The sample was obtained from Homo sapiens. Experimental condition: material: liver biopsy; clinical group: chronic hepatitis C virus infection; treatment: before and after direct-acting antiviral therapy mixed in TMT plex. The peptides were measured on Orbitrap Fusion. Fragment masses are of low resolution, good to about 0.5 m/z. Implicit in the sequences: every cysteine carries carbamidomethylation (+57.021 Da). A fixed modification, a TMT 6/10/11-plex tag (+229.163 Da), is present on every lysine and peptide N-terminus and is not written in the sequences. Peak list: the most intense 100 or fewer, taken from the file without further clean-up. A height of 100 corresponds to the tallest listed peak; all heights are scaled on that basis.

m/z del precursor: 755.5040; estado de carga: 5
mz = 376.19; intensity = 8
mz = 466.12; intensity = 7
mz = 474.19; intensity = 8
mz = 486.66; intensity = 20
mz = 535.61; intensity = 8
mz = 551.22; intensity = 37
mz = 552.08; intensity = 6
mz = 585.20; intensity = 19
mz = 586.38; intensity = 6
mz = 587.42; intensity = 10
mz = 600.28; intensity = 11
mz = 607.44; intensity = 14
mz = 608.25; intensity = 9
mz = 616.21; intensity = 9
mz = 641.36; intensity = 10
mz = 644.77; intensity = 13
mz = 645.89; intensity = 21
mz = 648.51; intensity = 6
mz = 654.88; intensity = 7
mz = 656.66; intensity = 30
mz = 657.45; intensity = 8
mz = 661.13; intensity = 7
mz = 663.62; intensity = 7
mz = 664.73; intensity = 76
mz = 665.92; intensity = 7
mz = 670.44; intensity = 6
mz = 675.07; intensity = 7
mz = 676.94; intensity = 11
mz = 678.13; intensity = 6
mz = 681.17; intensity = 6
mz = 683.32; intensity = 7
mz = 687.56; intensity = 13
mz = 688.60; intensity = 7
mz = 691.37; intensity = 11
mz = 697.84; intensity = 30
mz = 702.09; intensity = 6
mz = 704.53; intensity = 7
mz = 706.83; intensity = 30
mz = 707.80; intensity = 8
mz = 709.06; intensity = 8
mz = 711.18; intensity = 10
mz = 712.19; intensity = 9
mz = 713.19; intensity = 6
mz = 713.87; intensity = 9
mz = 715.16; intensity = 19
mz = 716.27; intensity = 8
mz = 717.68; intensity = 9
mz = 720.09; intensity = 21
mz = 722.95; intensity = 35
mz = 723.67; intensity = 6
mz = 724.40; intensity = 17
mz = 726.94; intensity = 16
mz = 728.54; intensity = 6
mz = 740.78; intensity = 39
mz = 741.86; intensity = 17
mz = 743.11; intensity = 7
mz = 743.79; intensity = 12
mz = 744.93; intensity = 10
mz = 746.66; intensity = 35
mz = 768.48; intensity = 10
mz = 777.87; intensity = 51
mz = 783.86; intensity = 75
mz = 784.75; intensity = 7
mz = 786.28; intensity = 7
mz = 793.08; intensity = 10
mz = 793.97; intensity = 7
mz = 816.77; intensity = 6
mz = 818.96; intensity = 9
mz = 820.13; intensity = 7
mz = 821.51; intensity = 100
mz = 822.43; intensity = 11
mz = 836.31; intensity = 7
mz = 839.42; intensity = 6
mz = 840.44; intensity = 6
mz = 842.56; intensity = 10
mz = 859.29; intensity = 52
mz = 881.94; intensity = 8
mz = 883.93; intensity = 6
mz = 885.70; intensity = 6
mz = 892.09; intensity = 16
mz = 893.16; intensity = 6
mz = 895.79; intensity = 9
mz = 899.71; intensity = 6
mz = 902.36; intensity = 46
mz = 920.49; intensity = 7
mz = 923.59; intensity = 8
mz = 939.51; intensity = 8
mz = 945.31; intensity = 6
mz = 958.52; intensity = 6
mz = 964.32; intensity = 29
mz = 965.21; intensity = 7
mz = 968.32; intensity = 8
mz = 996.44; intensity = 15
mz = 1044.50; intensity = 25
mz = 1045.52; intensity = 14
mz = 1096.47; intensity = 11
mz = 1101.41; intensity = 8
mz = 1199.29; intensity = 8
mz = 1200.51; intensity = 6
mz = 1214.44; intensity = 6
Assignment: EDNS(ph)EGEEILEEVGGDLEEEDDHHM(ox)EFCR
How sure: 0.98
Mods: phosphorylation on S4 and oxidation on M25; Elemental formula: C147[13C]4H227N39[15N]O67PS2; Theoretical neutral mass: 3772.4869 Da; Matched intensity: 39%; Bonds covered: 11 of 28; Species: Homo sapiens; Order not shown by the fragments: E1-D2, N3-E5, G6-E7, D16-R29
Peak identities:
* 939.51 = y14(2+)
* 968.32 = y15(2+)
* 645.89 = y15(3+)
* 996.44 = y16(2+)
* 664.73 = y16(3+)
* 697.84 = y17(3+)
* 740.78 = y18(3+)
* 783.86 = y19(3+)
* 821.51 = y20(3+)
* 859.29 = y21(3+)
* 902.36 = y22(3+)
* 964.32 = y24(3+)
* 474.19 = b2
* 1199.29 = b8
* 920.49 = b14(2+)
* 786.28 = b5-H3PO4
* 777.87 = b11(2+) or y19-H2O(3+)